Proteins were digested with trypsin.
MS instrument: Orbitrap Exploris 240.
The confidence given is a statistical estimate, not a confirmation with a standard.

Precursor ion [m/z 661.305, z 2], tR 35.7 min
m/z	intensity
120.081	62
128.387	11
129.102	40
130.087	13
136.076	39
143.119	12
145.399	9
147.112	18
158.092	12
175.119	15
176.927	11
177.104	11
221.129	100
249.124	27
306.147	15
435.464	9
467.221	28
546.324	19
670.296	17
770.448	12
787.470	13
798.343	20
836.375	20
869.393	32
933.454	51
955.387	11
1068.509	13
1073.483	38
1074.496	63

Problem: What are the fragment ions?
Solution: [(120.081, "imm. F"), (158.092, "y1-17"), (175.119, "y1"), (221.129, "a2"), (249.124, "b2"), (306.147, "b3"), (670.296, "y5"), (869.393, "y7"), (1073.483, "y9")]

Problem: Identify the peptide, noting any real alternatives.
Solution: TFGFAQC[+57.0215]STFR [firm, 99%]

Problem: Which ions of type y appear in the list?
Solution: y1, y5, y7 and y9.

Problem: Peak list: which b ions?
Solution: b2 and b3.

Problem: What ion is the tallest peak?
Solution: The annotation at m/z 221.129 is a2, which stands for the first 2 residues (TF), charge 1+, minus CO.